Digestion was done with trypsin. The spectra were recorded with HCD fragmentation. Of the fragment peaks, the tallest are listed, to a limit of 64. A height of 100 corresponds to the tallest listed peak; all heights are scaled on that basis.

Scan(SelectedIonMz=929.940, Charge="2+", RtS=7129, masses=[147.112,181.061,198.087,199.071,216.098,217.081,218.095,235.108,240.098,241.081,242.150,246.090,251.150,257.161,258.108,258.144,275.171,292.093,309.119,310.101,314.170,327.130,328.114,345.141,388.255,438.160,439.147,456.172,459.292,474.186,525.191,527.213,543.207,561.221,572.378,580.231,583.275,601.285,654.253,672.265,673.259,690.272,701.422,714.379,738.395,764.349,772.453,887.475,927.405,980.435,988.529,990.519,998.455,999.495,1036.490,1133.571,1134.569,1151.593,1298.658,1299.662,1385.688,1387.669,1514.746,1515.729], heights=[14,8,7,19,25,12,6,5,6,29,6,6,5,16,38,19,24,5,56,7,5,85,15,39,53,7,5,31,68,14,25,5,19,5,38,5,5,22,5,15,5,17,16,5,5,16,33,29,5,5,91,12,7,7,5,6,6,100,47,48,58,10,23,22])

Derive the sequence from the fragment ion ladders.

The precursor ion at m/z 929.940 carries charge 2+, so its neutral mass is 1857.865 Da.

The y-ion series, read from the C-terminus, with a start of 19.018 (water plus a proton):
y1 147.112: +128.094 = K
y2 275.171: +128.059 = Q
y3 388.255: +113.084 = L/I
y4 459.292: +71.037 = A
y5 572.378: +113.086 = L/I
y6 701.422: +129.044 = E
y7 772.453: +71.031 = A
y8 887.475: +115.022 = D
y9 988.529: +101.054 = T
y10 1151.593: +163.064 = Y
y11 1298.658: +147.065 = F
y12 1385.688: +87.030 = S
y13 1514.746: +129.058 = E
Remainder from the last y ion to MH+: 344.13 = residues left unassigned

Beginning at a proton (1.007), read the b ions from the N-terminus:
b2 217.081: +216.074 = possibly D + T, or E + S (order not shown)
b3 345.141: +128.060 = Q
b4 474.186: +129.045 = E
b5 561.221: +87.035 = S

Putting the steps together: [216.074 Da]QESFYTDAELALQK. This is not a full sequence. I and L are not distinguished.

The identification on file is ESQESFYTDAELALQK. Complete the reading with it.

The gap of 216.074 is ES, calculated 216.075.
The whole peptide comes to 1857.863 Da, against 1857.865 measured.

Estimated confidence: 99%
Ion assignments: 1151.593 (y10), 988.529 (y9), 327.130 (b3-H2O), 459.292 (y4), 1385.688 (y12), 388.255 (y3), 1299.662 (y11 M+1), 1298.658 (y11), 345.141 (b3), 258.108 (internal-QE), 572.378 (y5), 772.453 (y7), 456.172 (b4-H2O), 887.475 (y8), 216.098 (internal-SQ), 275.171 (y2), 1514.746 (y13), 258.144 (y2-NH3), 543.207 (b5-H2O), 199.071 (b2-H2O), 690.272 (b6-H2O), 257.161 (y2-H2O), 701.422 (y6), 328.114 (b3-NH3), 474.186 (b4), 147.112 (y1), 217.081 (b2), 198.087 (internal-SQ-H2O), 242.150 (internal-LQ), 1134.569 (y10-NH3), 1133.571 (y10-H2O), 240.098 (internal-QE-H2O), 561.221 (b5), 235.108 (internal-SF), 314.170 (internal-AEL), 527.213 (internal-ESFY)